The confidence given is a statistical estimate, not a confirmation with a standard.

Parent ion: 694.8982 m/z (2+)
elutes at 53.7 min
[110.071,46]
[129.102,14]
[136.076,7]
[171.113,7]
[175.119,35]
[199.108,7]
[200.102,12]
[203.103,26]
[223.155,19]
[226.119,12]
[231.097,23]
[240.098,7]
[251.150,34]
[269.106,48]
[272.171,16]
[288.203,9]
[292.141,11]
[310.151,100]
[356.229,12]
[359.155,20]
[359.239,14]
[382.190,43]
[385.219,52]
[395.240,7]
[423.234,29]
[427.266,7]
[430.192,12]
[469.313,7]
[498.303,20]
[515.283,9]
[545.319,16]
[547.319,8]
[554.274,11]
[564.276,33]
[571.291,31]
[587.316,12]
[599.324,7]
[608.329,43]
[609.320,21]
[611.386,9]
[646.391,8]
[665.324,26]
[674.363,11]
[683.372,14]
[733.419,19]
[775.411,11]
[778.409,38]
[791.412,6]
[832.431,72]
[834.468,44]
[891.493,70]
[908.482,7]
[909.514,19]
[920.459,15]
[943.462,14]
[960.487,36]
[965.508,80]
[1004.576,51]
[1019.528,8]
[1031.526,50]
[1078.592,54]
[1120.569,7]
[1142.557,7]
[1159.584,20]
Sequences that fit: {"AAK(+114.04)IILTPYER": "secure, 99%"}
Molecular formula: C63H105N17O18 | Calculated monoisotopic mass: 1387.7823 Da | Explained intensity: 23% | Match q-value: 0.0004 | Source protein: Mitochondrial substrate/solute carrier (A0A0F7SQU8) | Position in protein: 141-151 | Protein's organism: Phaffia rhodozyma | Observed mass: 1387.782 Da | Order not shown by the fragments: A1-K3, P8-E10
Annotation: [(136.076, "Imm-Y"), (175.119, "y1"), (385.219, "b3"), (427.266, "internal-AK(+114.04)I"), (469.313, "internal-K(+114.04)II"), (498.303, "b4"), (564.276, "y4"), (599.324, "b10-17^2"), (611.386, "b5"), (665.324, "y5"), (778.409, "y6"), (891.493, "y7"), (1004.576, "y8")]
Apparently also in the isolation window: TAHLMTSVSSVVR, charge 2, m/z 694.37; its peaks: b3 310.151, b4 423.234, y5 547.319, b5 554.274, y6 646.391, y7 733.419, y8 834.468, y9 965.508, y10 1078.592

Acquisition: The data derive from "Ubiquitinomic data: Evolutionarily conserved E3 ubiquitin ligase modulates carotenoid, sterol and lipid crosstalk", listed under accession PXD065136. The specimen is from Phaffia rhodozyma. Protease used: trypsin. Recorded with HCD fragmentation (instrument: Q Exactive HF-X).